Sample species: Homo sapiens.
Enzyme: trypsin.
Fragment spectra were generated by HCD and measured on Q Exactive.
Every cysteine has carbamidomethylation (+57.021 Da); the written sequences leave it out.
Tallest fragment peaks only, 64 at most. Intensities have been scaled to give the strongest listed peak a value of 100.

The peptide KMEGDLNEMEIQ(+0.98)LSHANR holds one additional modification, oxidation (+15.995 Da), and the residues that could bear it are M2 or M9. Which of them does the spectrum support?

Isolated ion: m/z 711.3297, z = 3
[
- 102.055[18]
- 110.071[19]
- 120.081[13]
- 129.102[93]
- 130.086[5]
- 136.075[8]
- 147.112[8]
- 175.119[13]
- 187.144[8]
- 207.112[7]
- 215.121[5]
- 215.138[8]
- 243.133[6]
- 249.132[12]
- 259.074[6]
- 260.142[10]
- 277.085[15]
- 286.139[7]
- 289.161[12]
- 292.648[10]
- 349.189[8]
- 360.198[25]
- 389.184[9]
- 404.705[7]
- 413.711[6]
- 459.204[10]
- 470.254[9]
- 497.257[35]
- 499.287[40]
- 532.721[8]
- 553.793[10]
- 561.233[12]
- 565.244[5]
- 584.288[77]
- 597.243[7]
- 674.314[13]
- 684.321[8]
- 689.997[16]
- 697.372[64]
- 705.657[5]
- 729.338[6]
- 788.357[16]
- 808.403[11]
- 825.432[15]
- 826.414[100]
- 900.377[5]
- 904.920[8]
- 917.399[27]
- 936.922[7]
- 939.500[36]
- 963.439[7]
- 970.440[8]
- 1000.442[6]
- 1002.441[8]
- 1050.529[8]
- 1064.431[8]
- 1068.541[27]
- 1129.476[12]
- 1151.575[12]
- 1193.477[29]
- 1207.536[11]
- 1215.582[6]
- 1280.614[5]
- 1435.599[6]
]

There is a fit between b6 at 674.314, b7 at 788.357 and b8 at 917.399 and M9, and none between b6 at 674.314, b7 at 788.357 and b8 at 917.399 and M2. The modification is on M9: KMEGDLNEM(+15.99)EIQ(+0.98)LSHANR.

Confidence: 99%
Peaks accounted for: y1 (175.119); y2 (289.161); y3 (360.198); y4 (497.257); y4^2+ (249.132); y5 (584.288); y5^2+ (292.648); y6 (697.372); y6^2+ (349.189); y7 (826.414); y7^2+ (413.711); y8 (939.500); y8^2+ (470.254); y9 (1068.541); y10 (1215.582); y16^2+ (936.922); y17^2+ (1002.441); b2 (260.142); b3 (389.184); b5 (561.233); b6 (674.314); b7 (788.357); b8 (917.399); b8^2+ (459.204); b9 (1064.431); b9^2+ (532.721); b10 (1193.477); b10^2+ (597.243); b12 (1435.599); y7-H2O (808.403); y7-H2O^2+ (404.705); y9-H2O (1050.529); y10-CH4SO (1151.575); y11-CH4SO (1280.614); y16-CH4SO^2+ (904.920); y17-CH4SO^2+ (970.440); b8-NH3 (900.377); b9-CH4SO (1000.442); b10-CH4SO (1129.476); precursor-CH4SO^3+ (689.997); precursor-NH3^3+ (705.657); int. EI-CO (215.138); int. EI (243.133); int. EM(+15.99)-H2O (259.074); int. EM(+15.99) (277.085); int. GDL (286.139); imm(E) (102.055); imm(H) (110.071)